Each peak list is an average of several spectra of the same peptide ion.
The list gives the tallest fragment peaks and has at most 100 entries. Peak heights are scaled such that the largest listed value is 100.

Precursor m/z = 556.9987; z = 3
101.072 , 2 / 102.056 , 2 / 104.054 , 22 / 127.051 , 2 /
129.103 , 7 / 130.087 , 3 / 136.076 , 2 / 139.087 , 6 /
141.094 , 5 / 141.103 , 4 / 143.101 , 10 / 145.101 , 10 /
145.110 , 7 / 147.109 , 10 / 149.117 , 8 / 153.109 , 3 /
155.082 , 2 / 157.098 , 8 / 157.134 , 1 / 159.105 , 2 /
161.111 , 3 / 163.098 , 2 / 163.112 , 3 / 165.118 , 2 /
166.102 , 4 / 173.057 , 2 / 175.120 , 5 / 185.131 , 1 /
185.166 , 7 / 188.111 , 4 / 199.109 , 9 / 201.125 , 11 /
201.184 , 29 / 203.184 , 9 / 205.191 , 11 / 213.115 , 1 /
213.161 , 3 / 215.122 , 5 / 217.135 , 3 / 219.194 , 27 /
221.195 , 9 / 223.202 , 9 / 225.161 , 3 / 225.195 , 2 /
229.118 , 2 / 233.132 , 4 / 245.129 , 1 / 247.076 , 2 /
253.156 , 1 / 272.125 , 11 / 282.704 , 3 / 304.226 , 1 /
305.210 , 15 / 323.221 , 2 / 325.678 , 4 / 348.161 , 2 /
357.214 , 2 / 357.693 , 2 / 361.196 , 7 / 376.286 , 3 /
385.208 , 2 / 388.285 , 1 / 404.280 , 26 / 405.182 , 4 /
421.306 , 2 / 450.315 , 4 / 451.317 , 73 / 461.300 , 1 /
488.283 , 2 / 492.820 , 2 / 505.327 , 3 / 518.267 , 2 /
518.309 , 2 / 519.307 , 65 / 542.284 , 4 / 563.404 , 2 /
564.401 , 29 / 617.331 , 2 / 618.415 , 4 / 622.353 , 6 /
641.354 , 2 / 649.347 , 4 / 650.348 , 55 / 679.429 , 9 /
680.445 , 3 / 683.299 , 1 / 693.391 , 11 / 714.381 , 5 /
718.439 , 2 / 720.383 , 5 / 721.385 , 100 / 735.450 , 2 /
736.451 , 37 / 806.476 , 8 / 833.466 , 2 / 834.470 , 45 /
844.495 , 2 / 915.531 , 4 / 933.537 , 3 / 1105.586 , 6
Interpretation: [+304.2054]-VDMALVGDIK[+304.2054], firm
Mods: an iTRAQ 8-plex tag on the N-terminus and an iTRAQ 8-plex tag on K10 | Elemental formula: C60[13C]14H129N17[15N]2O21S | Calculated monoisotopic mass: 1667.9742 Da | Backbone bonds with an ion: 9 of 9
What each peak is:
104.05,imm M
129.10,int VG-CO
157.10,int VG
157.13,int AL-CO
173.06,int GD
185.13,int AL
185.17,int LV-CO
201.13,int DI-CO
213.16,int LV
229.12,int DI
247.08,int DM
272.13,int VGD
282.70,y2²⁺
305.21,intact tag
376.29,a1
385.21,int LVGD
404.28,b1
451.32,y1
519.31,b2
564.40,y2
622.35,a3
650.35,b3
679.43,y3
693.39,a4
718.44,y4-H2O
721.39,b4
736.45,y4
806.48,a5
834.47,b5
915.53,b6-H2O
933.54,b6
1105.59,b8

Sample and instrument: Sample from Escherichia coli. Fragmented using HCD.